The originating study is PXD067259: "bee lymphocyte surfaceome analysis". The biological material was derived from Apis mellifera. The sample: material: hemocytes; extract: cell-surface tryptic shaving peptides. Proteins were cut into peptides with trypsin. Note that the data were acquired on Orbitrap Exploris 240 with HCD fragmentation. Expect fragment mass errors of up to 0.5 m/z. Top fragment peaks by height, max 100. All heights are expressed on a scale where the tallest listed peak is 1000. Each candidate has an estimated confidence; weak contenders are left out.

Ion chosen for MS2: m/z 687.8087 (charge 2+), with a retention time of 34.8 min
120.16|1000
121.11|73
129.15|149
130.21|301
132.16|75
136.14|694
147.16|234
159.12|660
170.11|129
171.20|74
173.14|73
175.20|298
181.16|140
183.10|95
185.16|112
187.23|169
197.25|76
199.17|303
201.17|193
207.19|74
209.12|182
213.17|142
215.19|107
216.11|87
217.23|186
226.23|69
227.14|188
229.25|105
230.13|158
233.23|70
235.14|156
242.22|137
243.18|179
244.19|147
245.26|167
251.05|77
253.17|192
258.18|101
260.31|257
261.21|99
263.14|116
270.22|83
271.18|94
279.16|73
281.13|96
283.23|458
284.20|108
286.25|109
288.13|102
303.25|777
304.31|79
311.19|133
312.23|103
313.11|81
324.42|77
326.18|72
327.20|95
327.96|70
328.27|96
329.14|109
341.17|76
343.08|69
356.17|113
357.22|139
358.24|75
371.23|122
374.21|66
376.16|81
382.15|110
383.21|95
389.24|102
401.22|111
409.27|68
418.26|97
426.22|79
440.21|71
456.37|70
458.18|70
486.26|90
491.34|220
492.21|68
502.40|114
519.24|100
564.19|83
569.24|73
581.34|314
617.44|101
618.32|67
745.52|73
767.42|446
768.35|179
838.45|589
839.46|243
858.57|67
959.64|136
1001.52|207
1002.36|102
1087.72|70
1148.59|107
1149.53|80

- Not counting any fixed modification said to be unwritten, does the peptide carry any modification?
  The answer is no.

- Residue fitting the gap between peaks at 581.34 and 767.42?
  The match is tryptophan (W): gap 186.08, residue mass 186.08.

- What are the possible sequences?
  EPFYAWYDGAR - 99%

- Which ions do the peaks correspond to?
  175.20 → y1
303.25 → y3
418.26 → y4
581.34 → y5
767.42 → y6
838.45 → y7
1001.52 → y8
1148.59 → y9
227.14 → b2
374.21 → b3
286.25 → y3-NH3
401.22 → y4-NH3
209.12 → b2-H2O
356.17 → b3-H2O
519.24 → b4-H2O
199.17 → a2
120.16 → imm(F)
136.14 → imm(Y)
159.12 → imm(W)
768.35 → y6 M+1
839.46 → y7 M+1
1002.36 → y8 M+1
1149.53 → y9 M+1

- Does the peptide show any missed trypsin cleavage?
  None present.

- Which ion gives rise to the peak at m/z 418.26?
  It is y4 at m/z 418.26: the last 4 residues (DGAR), charge 1+.

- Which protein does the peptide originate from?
  Digestive cysteine proteinase 1 (LOC409517, A0A7M7GQ25), residues 45 to 55.

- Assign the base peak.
  m/z 120.16, ion imm(F), the immonium ion of phenylalanine.